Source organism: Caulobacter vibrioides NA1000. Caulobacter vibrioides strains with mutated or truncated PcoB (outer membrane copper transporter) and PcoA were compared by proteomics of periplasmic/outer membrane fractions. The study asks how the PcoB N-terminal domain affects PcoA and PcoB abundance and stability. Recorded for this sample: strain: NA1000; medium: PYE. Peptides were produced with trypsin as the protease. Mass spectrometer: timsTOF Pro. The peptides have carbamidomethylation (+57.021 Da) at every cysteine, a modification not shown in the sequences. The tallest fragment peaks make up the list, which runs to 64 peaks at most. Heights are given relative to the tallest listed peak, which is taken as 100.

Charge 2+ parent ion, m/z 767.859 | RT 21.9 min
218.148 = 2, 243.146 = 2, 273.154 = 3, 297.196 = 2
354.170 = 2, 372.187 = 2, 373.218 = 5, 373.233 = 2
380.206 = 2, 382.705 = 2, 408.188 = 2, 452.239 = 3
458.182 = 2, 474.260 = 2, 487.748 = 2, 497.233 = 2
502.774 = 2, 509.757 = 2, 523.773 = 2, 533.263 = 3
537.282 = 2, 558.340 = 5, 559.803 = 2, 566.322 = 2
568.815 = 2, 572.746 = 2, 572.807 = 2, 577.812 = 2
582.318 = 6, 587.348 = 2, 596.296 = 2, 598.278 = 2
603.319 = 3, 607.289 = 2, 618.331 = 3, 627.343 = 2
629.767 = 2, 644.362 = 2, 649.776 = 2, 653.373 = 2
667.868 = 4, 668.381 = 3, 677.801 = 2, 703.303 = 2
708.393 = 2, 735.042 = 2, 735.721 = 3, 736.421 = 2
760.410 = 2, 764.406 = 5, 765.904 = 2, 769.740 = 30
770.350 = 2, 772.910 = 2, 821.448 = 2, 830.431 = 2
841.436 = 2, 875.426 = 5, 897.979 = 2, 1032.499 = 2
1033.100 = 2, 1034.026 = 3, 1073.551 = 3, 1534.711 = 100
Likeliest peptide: KGACCAGQDILDAR 0.60
Precursor neutral mass: 1533.703 Da
Peak annotations: {"1534.71": "p", "587.35": "y5", "830.43": "y7", "474.26": "y4"}